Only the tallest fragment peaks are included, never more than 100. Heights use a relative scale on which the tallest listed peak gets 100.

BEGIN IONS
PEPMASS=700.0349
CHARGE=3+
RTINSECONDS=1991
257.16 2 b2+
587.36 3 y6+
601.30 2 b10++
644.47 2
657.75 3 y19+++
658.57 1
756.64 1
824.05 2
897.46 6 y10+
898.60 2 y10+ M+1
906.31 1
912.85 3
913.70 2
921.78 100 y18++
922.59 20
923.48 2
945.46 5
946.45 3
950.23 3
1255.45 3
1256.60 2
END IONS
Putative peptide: [Carbamidomethyl]-AKPVWYAGRDPAAAPATGNK
Conf.: 0.35
Other contenders: none of these (prob. 0.65)
Observed mass: 2097.083 Da

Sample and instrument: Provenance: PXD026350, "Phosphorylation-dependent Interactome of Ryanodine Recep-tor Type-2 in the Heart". In terms of species, the sample is from Mus musculus. Conditions of this sample: material: heart ventricle lysate. Protein cleavage by trypsin. These are CID spectra acquired on LTQ Orbitrap Discovery. The fragment scans are low resolution (about ±0.5 m/z).